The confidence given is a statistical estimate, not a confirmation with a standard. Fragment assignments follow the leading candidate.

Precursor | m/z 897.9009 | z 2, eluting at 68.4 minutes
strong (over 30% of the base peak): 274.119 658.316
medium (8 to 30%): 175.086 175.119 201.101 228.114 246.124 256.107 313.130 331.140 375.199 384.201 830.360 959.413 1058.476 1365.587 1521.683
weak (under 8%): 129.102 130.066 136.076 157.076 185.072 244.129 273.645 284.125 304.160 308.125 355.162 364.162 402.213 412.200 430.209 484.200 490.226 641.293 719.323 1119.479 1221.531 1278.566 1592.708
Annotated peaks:
  136.076 Imm-Y
  175.086 a1
  175.119 y1
  244.129 int GVS
  246.124 a2
  256.107 b2-H2O
  274.119 b2
  284.125 int DPA
  304.160 y2
  308.125 int SGY
  313.130 b3-H2O
  331.140 b3
  355.162 int PADA
  375.199 y3
  402.213 a4
  412.200 b4-H2O
  430.209 b4
  484.200 int PADAE
  490.226 y4
  641.293 y6-NH3
  658.316 y6
  830.360 y8
  959.413 y9
  1058.476 y10
  1119.479 b11-H2O
  1221.531 y11
  1278.566 y12
  1365.587 y13
  1521.683 y15
  1592.708 y16
Suggested sequence: W(+15.99)AGVSGYVEGDPADAER
Estimated probability: 0.90
Alternatives: nothing close
Mods: oxidation on W1 | Formula: C77H111N21O29 | Observed mass: 1793.787 Da | Order not shown by the fragments: G10-D11, P12-A13

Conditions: Material from Haloferax volcanii was analysed. Experimental condition: material: cytoplasmic extract, nickel affinity eluate; extract: His6-tag co-affinity isolation, tryptic digest. enzyme=trypsin. Instrument: LTQ Orbitrap Velos (fragmentation by HCD).